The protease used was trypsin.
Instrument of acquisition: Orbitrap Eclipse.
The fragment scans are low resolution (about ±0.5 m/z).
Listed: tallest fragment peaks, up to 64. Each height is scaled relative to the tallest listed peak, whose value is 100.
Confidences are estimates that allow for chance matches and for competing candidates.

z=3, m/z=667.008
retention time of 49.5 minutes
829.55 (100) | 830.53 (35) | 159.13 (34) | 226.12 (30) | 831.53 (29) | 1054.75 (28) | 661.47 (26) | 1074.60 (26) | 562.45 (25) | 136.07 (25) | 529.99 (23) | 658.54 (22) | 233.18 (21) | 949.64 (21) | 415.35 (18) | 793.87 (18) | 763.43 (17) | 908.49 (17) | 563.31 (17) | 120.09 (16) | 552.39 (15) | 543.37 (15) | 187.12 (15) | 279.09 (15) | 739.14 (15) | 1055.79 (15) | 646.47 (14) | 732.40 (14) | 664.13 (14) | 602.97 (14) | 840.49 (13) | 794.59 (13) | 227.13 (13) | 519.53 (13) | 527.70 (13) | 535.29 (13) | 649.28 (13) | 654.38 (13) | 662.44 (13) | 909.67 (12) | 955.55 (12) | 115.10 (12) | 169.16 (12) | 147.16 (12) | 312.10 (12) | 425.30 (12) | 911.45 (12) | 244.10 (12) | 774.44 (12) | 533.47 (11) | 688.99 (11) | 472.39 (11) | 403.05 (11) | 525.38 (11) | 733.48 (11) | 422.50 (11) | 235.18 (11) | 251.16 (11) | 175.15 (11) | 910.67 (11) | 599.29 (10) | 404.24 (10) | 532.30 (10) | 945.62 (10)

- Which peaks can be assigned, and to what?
  - y1 +R, 175.15
- y6, 562.45
- y7 +V, 661.47
- y8 +A, 732.40
- y9 +P, 829.55
- y11 +PQ, 1054.75
- b2 +SV, 187.12
- b10, 945.62
- b2-H2O, 169.16
- a2, 159.13
- y7 isotope, 662.44
- y9 isotope, 830.53
- y11 isotope, 1055.79

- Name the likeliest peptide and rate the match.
  SVESPSSLSAPQPAVSAASAR (prob. 99%)